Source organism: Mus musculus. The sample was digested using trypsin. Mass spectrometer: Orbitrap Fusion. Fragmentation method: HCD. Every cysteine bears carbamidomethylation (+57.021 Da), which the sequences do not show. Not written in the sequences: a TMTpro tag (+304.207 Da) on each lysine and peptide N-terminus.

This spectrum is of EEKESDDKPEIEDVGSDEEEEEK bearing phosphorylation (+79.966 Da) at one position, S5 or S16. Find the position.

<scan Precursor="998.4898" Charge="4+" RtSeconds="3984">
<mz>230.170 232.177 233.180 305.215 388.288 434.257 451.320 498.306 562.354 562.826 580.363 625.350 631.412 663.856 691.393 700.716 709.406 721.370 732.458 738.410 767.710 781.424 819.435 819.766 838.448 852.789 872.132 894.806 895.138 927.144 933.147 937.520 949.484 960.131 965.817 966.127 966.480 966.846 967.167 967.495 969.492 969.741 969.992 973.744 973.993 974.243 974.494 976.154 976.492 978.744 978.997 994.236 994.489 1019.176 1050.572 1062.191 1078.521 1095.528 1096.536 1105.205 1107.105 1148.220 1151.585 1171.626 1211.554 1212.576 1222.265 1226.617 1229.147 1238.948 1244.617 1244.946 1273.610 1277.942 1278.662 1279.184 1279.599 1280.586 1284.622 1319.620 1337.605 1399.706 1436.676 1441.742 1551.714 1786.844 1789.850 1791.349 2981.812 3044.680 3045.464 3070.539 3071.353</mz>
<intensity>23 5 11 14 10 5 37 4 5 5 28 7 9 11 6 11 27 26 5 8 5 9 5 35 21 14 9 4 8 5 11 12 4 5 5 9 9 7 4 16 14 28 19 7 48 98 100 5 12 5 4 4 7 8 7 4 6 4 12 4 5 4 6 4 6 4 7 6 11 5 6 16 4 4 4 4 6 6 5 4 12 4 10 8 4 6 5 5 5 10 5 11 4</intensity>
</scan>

S16 carries the modification: EEKESDDKPEIEDVGS(ph)DEEEEEK. Agreement with b7 2+ at 721.370, b13 3+ at 819.766 and b14 3+ at 852.789 is found for S16 but not for S5.

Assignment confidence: 99%
Labelled peaks:
305.215,whole tag
434.257,b1
451.320,y1
498.306,b3 2+
562.354,y2-H2O
562.826,b4 2+
580.363,y2
625.350,b8 3+
663.856,b6 2+
691.393,y3-H2O
700.716,b10 3+
709.406,y3
721.370,b7 2+
738.410,b11 3+
781.424,b12 3+
819.766,b13 3+
838.448,y4
852.789,b14 3+
937.520,b8 2+
949.484,y5-H2O
967.495,y5
973.993,p-H3PO4 4+
974.243,p-H3PO4 4+ isotope
974.494,p-H3PO4 4+ 2nd isotope
994.236,p-NH3 4+
994.489,p-NH3 4+ isotope
1050.572,b10 2+
1078.521,y6-H2O
1096.536,y6
1107.105,b11 2+
1171.626,b12 2+
1211.554,y7
1226.617,y16-H3PO4 2+
1229.147,b13 2+
1280.586,y8-H3PO4
1337.605,y9-H3PO4
1436.676,y10-H3PO4
1441.742,b7